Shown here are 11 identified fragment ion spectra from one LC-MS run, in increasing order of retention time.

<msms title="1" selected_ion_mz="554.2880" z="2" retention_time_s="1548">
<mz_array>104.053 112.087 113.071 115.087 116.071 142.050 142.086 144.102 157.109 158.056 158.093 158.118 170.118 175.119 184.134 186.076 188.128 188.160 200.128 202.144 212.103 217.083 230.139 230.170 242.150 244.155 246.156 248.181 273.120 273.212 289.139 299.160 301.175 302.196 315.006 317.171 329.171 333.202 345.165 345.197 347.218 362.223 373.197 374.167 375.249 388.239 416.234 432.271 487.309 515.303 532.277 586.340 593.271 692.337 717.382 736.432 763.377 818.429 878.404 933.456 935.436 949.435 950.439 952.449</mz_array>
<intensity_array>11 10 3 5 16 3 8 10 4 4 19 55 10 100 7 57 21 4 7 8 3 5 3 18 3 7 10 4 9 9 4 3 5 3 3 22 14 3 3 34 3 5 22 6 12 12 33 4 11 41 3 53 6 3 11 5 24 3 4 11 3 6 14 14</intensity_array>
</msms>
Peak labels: y1 175.119 | y5 593.271 | y6 692.337 | y7 763.377 | b1 345.197 | b2 416.234 | b3 515.303 | b4 586.340 | b5 717.382 | b6 818.429 | b7 933.456 | y1-H2O 157.109 | y1-NH3 158.093 | y2-NH3 273.120 | y3-NH3 374.167 | a2 388.239 | a3 487.309 | internal-TD 217.083 | internal-AVA 242.150 | imm M 104.053 | imm R-NH3 112.087 | tag ion 230.170
Proposed peptide: (tmt)-DAVAMTDR
P(correct): 0.99
Explained intensity: 51%
Bonds covered: 7 of 7

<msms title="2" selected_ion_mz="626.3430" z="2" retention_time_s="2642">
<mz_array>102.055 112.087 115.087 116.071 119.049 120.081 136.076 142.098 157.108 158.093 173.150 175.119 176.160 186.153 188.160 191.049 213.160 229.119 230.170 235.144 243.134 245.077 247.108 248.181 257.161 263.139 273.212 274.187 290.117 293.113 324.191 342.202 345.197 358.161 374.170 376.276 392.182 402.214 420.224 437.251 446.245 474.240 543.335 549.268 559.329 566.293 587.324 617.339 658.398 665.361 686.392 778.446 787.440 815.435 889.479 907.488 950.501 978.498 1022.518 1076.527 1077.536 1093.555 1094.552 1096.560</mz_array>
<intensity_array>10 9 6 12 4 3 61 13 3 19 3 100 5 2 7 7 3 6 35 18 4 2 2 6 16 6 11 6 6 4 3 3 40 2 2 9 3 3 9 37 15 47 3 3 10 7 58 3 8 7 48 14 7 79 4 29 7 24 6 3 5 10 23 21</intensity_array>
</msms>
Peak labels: y1 175.119 | y2 274.187 | y3 437.251 | y4 566.293 | y5 665.361 | y6 778.446 | y7 907.488 | b1 345.197 | b2 474.240 | b3 587.324 | b4 686.392 | b5 815.435 | b6 978.498 | y1-H2O 157.108 | y1-NH3 158.093 | y2-NH3 257.161 | y3-NH3 420.224 | y4-NH3 549.268 | y7-H2O 889.479 | a2 446.245 | a3 559.329 | a4 658.398 | a5 787.440 | a6 950.501 | precursor-H2O^2+ 617.339 | internal-LV 213.160 | internal-VE 229.119 | internal-YV-CO 235.144 | internal-EL 243.134 | internal-YV 263.139 | internal-EY 293.113 | internal-ELV-H2O 324.191 | internal-ELV 342.202 | internal-VEY-H2O 374.170 | internal-VEY 392.182 | imm E 102.055 | imm R-NH3 112.087 | imm Y 136.076 | tag ion 230.170
Proposed peptide: (tmt)-DELVEYVR
P(correct): 0.99
Explained intensity: 81%
Bonds covered: 7 of 7

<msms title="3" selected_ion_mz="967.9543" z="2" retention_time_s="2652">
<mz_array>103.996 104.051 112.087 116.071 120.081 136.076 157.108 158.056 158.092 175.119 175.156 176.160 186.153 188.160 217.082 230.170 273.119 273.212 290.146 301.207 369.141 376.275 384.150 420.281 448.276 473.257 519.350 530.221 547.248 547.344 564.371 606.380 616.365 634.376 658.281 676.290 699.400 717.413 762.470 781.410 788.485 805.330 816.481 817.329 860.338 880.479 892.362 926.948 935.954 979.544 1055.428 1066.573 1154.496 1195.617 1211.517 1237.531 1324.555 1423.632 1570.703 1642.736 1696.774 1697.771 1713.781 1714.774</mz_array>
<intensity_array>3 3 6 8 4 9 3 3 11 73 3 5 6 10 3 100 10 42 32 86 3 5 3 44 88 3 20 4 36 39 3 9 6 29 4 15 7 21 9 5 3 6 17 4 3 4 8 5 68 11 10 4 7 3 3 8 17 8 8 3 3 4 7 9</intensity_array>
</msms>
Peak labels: y1 175.119 | y2 290.146 | y5 547.248 | y6 676.290 | y7 805.330 | y8 892.362 | y9 1055.428 | y10 1154.496 | b1 301.207 | b2 448.276 | b3 547.344 | b4 634.376 | b5 781.410 | b6 880.479 | y1-H2O 157.108 | y1-NH3 158.092 | y2-NH3 273.119 | y5-NH3 530.221 | y6-H2O 658.281 | y11-CH4SO 1237.531 | y13-CH4SO 1423.632 | y14-CH4SO 1570.703 | b4-H2O 616.365 | b5-CH4SO 717.413 | b6-CH4SO 816.481 | b7-CH4SO 979.544 | b8-CH4SO 1066.573 | b9-CH4SO 1195.617 | a1 273.212 | a2 420.281 | a3 519.350 | a4 606.380 | precursor-CH4SO^2+ 935.954 | internal-SE 217.082 | imm M 104.051 | imm R-NH3 112.087 | imm F 120.081 | imm Y 136.076 | tag ion 230.170
Proposed peptide: (tmt)-AFVSM(ox)VYSEEGAEDR
P(correct): 0.99
Explained intensity: 87%
Bonds covered: 12 of 14

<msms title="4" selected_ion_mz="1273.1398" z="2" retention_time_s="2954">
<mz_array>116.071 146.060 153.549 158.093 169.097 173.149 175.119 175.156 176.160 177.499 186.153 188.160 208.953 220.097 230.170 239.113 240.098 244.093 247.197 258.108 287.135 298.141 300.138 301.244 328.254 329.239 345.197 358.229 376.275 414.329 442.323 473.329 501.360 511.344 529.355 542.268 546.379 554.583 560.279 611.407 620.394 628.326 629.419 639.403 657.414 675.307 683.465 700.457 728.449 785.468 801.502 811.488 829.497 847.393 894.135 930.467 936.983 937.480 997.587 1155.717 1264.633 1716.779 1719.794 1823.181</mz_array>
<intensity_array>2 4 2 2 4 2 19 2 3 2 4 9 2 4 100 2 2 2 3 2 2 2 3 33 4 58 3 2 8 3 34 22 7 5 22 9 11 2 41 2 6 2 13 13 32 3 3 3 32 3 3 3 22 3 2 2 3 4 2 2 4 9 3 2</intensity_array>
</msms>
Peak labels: y1 175.119 | y4 560.279 | y5 675.307 | y7 847.393 | y16 1716.779 | b1 329.239 | b2 442.323 | b3 529.355 | b4 657.414 | b5 728.449 | b6 829.497 | b8 997.587 | y1-NH3 158.093 | y2-NH3 287.135 | y4-H2O 542.268 | b3-H2O 511.344 | b4-H2O 639.403 | b6-H2O 811.488 | a1 301.244 | a2 414.329 | a3 501.360 | a4 629.419 | a5 700.457 | a6 801.502 | precursor-NH3^2+ 1264.633 | internal-PA 169.097 | internal-QE-H2O 240.098 | internal-DQ 244.093 | internal-QE 258.108 | internal-PAM 300.138 | tag ion 230.170
Proposed peptide: (tmt)-VLSQATPAMAGEAELATDQQER
P(correct): 0.99
Explained intensity: 79%
Bonds covered: 11 of 21

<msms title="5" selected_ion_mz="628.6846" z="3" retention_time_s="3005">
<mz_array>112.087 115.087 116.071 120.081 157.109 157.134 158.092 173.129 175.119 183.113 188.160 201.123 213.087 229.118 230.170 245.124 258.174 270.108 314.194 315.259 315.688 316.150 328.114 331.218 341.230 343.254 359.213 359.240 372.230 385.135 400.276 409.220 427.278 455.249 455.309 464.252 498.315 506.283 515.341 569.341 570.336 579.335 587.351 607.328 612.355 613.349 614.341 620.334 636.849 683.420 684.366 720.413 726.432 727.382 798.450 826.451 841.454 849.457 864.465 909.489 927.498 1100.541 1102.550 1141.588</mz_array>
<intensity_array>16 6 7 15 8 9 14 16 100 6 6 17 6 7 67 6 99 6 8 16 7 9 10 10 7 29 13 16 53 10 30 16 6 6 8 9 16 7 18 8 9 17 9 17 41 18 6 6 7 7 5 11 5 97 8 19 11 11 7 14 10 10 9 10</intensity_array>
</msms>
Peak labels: y1 175.119 | y2 331.218 | y4 515.341 | y4^2+ 258.174 | y5^2+ 315.688 | y6^2+ 372.230 | y10^2+ 579.335 | y11^2+ 636.849 | b1 343.254 | b2 400.276 | b4 612.355 | b5 727.382 | b6 826.451 | b7 927.498 | b9 1141.588 | y1-H2O 157.109 | y1-NH3 158.092 | y2-NH3 314.194 | y3-NH3 427.278 | y4-NH3 498.315 | y6-NH3 726.432 | y7-NH3 841.454 | b7-H2O 909.489 | a1 315.259 | a6 798.450 | internal-VT-CO 173.129 | internal-VT-H2O 183.113 | internal-VT 201.123 | internal-PD 213.087 | internal-DI 229.118 | internal-GPD 270.108 | internal-DVT 316.150 | internal-PDD 328.114 | internal-AIR 341.230 | internal-GPDD 385.135 | imm R-NH3 112.087 | tag ion 230.170
Proposed peptide: (tmt)-LGPDDVTVDIDAIRR
P(correct): 0.99
Explained intensity: 76%
Bonds covered: 11 of 14
Probable co-eluting peptide: (tmt)-EFTLEFSR/2 at m/z 629.34, with y3 409.220 | b2 506.283 | b3 607.328 | b4 720.413 | b5 849.457

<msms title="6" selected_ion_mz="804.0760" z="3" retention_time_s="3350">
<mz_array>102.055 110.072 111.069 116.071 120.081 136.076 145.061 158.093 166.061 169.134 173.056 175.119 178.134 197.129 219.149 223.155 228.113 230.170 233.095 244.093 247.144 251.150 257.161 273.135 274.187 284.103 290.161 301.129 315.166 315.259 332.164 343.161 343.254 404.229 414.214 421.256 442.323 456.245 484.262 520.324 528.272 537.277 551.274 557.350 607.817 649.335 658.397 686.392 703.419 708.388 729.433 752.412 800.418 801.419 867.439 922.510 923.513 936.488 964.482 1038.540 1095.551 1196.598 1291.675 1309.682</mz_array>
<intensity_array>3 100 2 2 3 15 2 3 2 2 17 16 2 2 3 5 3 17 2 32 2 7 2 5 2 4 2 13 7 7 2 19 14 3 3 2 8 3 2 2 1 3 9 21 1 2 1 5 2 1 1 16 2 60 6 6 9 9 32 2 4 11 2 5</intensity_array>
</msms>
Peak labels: y1 175.119 | y2 274.187 | y3 421.256 | y4 520.324 | y6 752.412 | y7 867.439 | y9 1095.551 | y10 1196.598 | y11 1309.682 | b1 343.254 | b2 442.323 | b3 557.350 | b4 686.392 | b5 801.419 | b6 964.482 | b7^2+ 551.274 | b8^2+ 607.817 | y1-NH3 158.093 | y2-NH3 257.161 | y3-NH3 404.229 | y11-H2O 1291.675 | b9-H2O^2+ 649.335 | a1 315.259 | a4 658.397 | a6 936.488 | internal-VF-CO 219.149 | internal-HL-CO 223.155 | internal-TM 233.095 | internal-VF 247.144 | internal-HL 251.150 | internal-YH-CO 273.135 | internal-YH 301.129 | internal-TMV 332.164 | internal-YHL 414.214 | imm E 102.055 | imm H 110.072 | imm F 120.081 | imm Y 136.076 | tag ion 230.170
Proposed peptide: (tmt)-IVDEDYHLTEVDTMVFVR
P(correct): 0.99
Explained intensity: 76%
Bonds covered: 15 of 17

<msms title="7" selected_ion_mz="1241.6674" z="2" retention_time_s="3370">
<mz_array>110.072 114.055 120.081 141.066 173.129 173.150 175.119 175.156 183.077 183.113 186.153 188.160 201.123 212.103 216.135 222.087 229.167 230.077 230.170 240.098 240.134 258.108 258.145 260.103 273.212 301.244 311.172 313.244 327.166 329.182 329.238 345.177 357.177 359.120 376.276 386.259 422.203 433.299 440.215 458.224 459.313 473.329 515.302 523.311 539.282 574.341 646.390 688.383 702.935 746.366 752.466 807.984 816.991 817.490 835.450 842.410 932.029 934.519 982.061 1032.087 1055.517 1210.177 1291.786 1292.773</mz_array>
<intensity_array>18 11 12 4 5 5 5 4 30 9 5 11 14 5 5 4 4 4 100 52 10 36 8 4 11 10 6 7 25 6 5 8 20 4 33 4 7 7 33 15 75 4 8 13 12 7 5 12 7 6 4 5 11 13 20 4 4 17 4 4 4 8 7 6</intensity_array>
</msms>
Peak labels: y1 376.276 | y2 523.311 | b1 114.055 | b3 258.108 | b4 357.177 | b5 458.224 | y2-CH4SO 459.313 | y3-CH4SO 574.341 | y4-CH4SO 688.383 | y5-CH4SO 835.450 | y6-CH4SO 934.519 | b2-H2O 183.077 | b3-H2O 240.098 | b5-H2O 440.215 | b6-H2O 539.282 | a4 329.182 | internal-GVT-H2O 240.134 | internal-GVT 258.145 | internal-SGVT 345.177 | internal-NDE 359.120 | imm F 120.081 | tag ion 230.170
Proposed peptide: (ac)-ASGVTVNDEVIK(tmt)VFNDM(ox)K(tmt)
P(correct): 0.90
Explained intensity: 65%
Bonds covered: 6 of 17

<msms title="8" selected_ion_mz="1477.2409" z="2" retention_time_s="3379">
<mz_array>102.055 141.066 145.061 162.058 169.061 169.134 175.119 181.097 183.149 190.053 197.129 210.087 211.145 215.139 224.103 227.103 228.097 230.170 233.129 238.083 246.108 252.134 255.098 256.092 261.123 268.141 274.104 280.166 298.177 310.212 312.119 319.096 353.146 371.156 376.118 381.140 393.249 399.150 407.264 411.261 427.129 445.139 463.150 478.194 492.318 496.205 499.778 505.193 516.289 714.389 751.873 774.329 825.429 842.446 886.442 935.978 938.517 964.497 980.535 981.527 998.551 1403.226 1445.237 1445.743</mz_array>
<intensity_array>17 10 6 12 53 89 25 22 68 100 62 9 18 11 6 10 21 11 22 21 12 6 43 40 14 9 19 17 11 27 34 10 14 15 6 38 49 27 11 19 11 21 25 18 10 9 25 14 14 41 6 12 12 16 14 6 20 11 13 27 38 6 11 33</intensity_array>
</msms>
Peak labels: y1 175.119 | y6 516.289 | y8 714.389 | y10 998.551 | y14^2+ 751.873 | y17^2+ 886.442 | y18^2+ 935.978 | b1 190.053 | b2 319.096 | b3 376.118 | b4 463.150 | y10-H2O 980.535 | y10-NH3 981.527 | b2-CH4SO 255.098 | b3-CH4SO 312.119 | b4-CH4SO 399.150 | b4-H2O 445.139 | b5-CH4SO 496.205 | a1 162.058 | precursor-CH4SO^2+ 1445.237 | internal-EGS-H2O 256.092 | internal-EGS 274.104 | internal-SPI-H2O 280.166 | internal-SPI 298.177 | internal-IPV 310.212 | internal-EGSP 371.156 | internal-PIPV 407.264 | internal-PVLT 411.261 | internal-PYED 505.193 | imm E 102.055 | precursor-CH4SO^2+ isotope 1445.743
Proposed peptide: (ac)-M(ox)EGSPIPVLTVPTAPYEDQRPTGGGGLR
P(correct): 0.90
Explained intensity: 49%
Bonds covered: 11 of 27

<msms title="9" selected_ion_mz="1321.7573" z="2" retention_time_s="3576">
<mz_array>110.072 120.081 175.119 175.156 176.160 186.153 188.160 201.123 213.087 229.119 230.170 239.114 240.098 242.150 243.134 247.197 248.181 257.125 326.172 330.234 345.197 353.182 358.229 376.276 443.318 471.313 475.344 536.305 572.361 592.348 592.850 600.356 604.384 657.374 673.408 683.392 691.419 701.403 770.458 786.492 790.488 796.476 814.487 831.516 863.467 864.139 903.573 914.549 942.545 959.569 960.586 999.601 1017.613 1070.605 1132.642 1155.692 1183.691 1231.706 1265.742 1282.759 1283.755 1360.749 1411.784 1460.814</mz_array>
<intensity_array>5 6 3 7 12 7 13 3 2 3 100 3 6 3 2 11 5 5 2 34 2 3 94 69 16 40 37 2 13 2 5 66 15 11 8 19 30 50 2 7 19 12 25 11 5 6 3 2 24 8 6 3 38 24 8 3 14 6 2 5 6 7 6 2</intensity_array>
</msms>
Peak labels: y1 376.276 | y2 475.344 | y3 604.384 | y4 691.419 | y5 790.488 | y6 903.573 | y7 960.586 | y8 1017.613 | y9 1132.642 | y10 1231.706 | y11 1360.749 | b1 358.229 | b2 471.313 | b3 600.356 | b4 701.403 | b5 814.487 | b6 942.545 | b7 1070.605 | b8 1183.691 | b9 1282.759 | y4-H2O 673.408 | y8-H2O 999.601 | b4-H2O 683.392 | b5-H2O 796.476 | b9-NH3 1265.742 | a1 330.234 | a2 443.318 | a3 572.361 | a5 786.492 | a6 914.549 | a8 1155.692 | internal-VE-CO 201.123 | internal-VE 229.119 | internal-LQ 242.150 | internal-IE 243.134 | internal-QQ 257.125 | tag ion 230.170 | b9 isotope 1283.755
Proposed peptide: (tmt)-QIETLQQLVEVDGGIVSEVK(tmt)
P(correct): 0.99
Explained intensity: 85%
Bonds covered: 19 of 19

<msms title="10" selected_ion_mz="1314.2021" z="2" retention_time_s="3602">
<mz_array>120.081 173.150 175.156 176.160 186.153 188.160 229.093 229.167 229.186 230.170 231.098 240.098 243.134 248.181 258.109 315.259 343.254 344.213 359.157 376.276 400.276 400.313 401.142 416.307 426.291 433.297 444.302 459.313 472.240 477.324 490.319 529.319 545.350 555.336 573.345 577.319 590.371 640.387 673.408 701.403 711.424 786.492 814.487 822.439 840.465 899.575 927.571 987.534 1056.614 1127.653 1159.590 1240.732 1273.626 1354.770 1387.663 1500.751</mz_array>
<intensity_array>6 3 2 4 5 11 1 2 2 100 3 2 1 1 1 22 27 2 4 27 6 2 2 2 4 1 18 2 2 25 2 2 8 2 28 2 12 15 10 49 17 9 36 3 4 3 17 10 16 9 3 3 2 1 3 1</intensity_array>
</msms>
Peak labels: y1 376.276 | y2 477.324 | y3 640.387 | y4 711.424 | y5 840.465 | y6 987.534 | y8 1159.590 | y9 1273.626 | y10 1387.663 | y11 1500.751 | b1 343.254 | b2 444.302 | b3 573.345 | b4 701.403 | b5 814.487 | b6 927.571 | b7 1056.614 | b8 1127.653 | b9 1240.732 | b10 1354.770 | y2-H2O 459.313 | b2-H2O 426.291 | b3-H2O 555.336 | a1 315.259 | a2 416.307 | a3 545.350 | a4 673.408 | a5 786.492 | a6 899.575 | internal-NN 229.093 | internal-TE 231.098 | internal-EQ-H2O 240.098 | internal-IE 243.134 | internal-EQ 258.109 | internal-TEQ 359.157 | internal-NNGD 401.142 | internal-TEQL 472.240 | imm F 120.081 | tag ion 230.170
Proposed peptide: (tmt)-ITEQLIEAINNGDFEAYTK(tmt)
P(correct): 0.99
Explained intensity: 89%
Bonds covered: 17 of 18

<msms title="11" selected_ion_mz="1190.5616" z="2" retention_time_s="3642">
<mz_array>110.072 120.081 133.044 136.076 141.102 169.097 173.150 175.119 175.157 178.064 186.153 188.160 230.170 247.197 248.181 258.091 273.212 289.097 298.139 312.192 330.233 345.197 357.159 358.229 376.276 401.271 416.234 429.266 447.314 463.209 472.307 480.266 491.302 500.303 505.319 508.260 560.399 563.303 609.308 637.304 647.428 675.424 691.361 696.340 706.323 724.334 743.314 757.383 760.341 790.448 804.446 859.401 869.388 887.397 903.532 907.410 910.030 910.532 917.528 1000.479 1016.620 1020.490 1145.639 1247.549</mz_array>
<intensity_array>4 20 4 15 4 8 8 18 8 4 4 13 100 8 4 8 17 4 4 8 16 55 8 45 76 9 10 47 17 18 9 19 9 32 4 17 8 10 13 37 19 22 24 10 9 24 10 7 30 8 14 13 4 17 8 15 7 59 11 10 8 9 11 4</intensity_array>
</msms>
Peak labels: y1 175.119 | y3 463.209 | y6 760.341 | y7 907.410 | y8 1020.490 | b1 345.197 | b2 508.260 | b3 637.304 | b4 724.334 | b5 887.397 | b6 1000.479 | b8 1247.549 | y6-NH3 743.314 | b4-H2O 706.323 | b5-H2O 869.388 | a2 480.266 | a3 609.308 | a4 696.340 | a5 859.401 | internal-PAE 298.139 | imm F 120.081 | imm C(cam) 133.044 | imm Y 136.076 | tag ion 230.170
Proposed peptide: (tmt)-DYESYLC(cam)SLLFPAEC(cam)QR
P(correct): 0.99
Explained intensity: 44%
Bonds covered: 12 of 16

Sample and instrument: Sample from Mus musculus. Recorded for this sample: strain: C57BL/6 background; material: tibialis anterior muscle; health: mixed: healthy and Duchenne muscular dystrophy models; time: 16 weeks of age; multiplexed genotypes: wild type, mdx, mdx52 (3 mice each); fraction: IEF fraction 20. The proteins were cleaved with trypsin. The spectra come from Q Exactive, and fragmentation was by HCD.